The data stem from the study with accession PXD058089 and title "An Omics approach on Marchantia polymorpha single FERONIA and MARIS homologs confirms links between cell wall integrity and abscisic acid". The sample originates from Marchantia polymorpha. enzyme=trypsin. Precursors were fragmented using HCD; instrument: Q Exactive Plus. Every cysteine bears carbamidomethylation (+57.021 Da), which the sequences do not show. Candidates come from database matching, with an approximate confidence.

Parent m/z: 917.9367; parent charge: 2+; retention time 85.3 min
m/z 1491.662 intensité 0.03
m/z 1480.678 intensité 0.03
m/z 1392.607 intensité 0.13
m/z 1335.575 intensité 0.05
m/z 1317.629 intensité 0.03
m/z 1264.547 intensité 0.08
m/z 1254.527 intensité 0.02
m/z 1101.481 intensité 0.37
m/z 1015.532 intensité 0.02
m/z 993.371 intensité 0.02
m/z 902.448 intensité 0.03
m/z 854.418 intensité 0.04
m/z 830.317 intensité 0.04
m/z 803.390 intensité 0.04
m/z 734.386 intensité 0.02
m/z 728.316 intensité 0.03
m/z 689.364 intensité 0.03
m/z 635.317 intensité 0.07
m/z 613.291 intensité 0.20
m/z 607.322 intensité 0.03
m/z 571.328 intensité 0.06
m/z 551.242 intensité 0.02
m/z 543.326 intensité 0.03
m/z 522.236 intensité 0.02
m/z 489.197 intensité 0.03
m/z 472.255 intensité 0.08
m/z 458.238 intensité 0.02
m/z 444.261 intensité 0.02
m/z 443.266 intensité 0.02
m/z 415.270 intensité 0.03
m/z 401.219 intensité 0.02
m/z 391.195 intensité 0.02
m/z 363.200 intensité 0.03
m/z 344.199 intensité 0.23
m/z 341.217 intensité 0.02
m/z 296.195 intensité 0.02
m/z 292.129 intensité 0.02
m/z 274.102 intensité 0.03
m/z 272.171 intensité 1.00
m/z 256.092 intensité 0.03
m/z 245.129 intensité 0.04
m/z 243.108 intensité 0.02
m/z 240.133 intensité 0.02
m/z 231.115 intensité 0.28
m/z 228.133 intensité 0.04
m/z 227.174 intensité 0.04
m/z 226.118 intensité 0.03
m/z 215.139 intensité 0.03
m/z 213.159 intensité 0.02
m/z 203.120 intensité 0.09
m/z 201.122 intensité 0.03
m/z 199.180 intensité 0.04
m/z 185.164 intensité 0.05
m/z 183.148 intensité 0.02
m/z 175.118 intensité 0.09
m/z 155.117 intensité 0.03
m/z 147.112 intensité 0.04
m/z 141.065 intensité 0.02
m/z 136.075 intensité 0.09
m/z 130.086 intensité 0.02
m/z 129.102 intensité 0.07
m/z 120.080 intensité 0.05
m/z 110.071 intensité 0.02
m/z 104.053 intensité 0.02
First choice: VMLVGAYPFEDPEDPR
Estimated probability: 99%
Next best: nothing close
Explained intensity: 75%
Bond coverage: 10 of 15
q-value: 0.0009
Precursor neutral mass: 1833.859 Da
Termini: one end was not made by the enzyme
Labelled peaks:
m/z 1491.662 intensité 0.03 "y13+"
m/z 1480.678 intensité 0.03 "unassigned"
m/z 1392.607 intensité 0.13 "y12+"
m/z 1335.575 intensité 0.05 "y11+"
m/z 1317.629 intensité 0.03 "unassigned"
m/z 1264.547 intensité 0.08 "y10+"
m/z 1254.527 intensité 0.02 "unassigned"
m/z 1101.481 intensité 0.37 "y9+"
m/z 1015.532 intensité 0.02 "unassigned"
m/z 993.371 intensité 0.02 "unassigned"
m/z 902.448 intensité 0.03 "unassigned"
m/z 854.418 intensité 0.04 "unassigned"
m/z 830.317 intensité 0.04 "unassigned"
m/z 803.390 intensité 0.04 "unassigned"
m/z 734.386 intensité 0.02 "b7+"
m/z 728.316 intensité 0.03 "y6+"
m/z 689.364 intensité 0.03 "unassigned"
m/z 635.317 intensité 0.07 "unassigned"
m/z 613.291 intensité 0.20 "y5+"
m/z 607.322 intensité 0.03 "unassigned"
m/z 571.328 intensité 0.06 "b6+"
m/z 551.242 intensité 0.02 "y9++"
m/z 543.326 intensité 0.03 "a6+"
m/z 522.236 intensité 0.02 "unassigned"
m/z 489.197 intensité 0.03 "int PFED"
m/z 472.255 intensité 0.08 "unassigned"
m/z 458.238 intensité 0.02 "unassigned"
m/z 444.261 intensité 0.02 "unassigned"
m/z 443.266 intensité 0.02 "b4+"
m/z 415.270 intensité 0.03 "a4+"
m/z 401.219 intensité 0.02 "int MLVG"
m/z 391.195 intensité 0.02 "int VGAY"
m/z 363.200 intensité 0.03 "unassigned"
m/z 344.199 intensité 0.23 "b3+"
m/z 341.217 intensité 0.02 "int LVGA"
m/z 296.195 intensité 0.02 "unassigned"
m/z 292.129 intensité 0.02 "int GAY"
m/z 274.102 intensité 0.03 "unassigned"
m/z 272.171 intensité 1.00 "y2+"
m/z 256.092 intensité 0.03 "unassigned"
m/z 245.129 intensité 0.04 "int ML"
m/z 243.108 intensité 0.02 "unassigned"
m/z 240.133 intensité 0.02 "unassigned"
m/z 231.115 intensité 0.28 "b2+"
m/z 228.133 intensité 0.04 "int VGA"
m/z 227.174 intensité 0.04 "unassigned"
m/z 226.118 intensité 0.03 "unassigned"
m/z 215.139 intensité 0.03 "unassigned"
m/z 213.159 intensité 0.02 "int LV"
m/z 203.120 intensité 0.09 "a2+"
m/z 201.122 intensité 0.03 "unassigned"
m/z 199.180 intensité 0.04 "unassigned"
m/z 185.164 intensité 0.05 "int LV-CO"
m/z 183.148 intensité 0.02 "unassigned"
m/z 175.118 intensité 0.09 "y1+"
m/z 155.117 intensité 0.03 "unassigned"
m/z 147.112 intensité 0.04 "unassigned"
m/z 141.065 intensité 0.02 "unassigned"
m/z 136.075 intensité 0.09 "imm. Y"
m/z 130.086 intensité 0.02 "unassigned"
m/z 129.102 intensité 0.07 "unassigned"
m/z 120.080 intensité 0.05 "imm. F"
m/z 110.071 intensité 0.02 "unassigned"
m/z 104.053 intensité 0.02 "imm. M"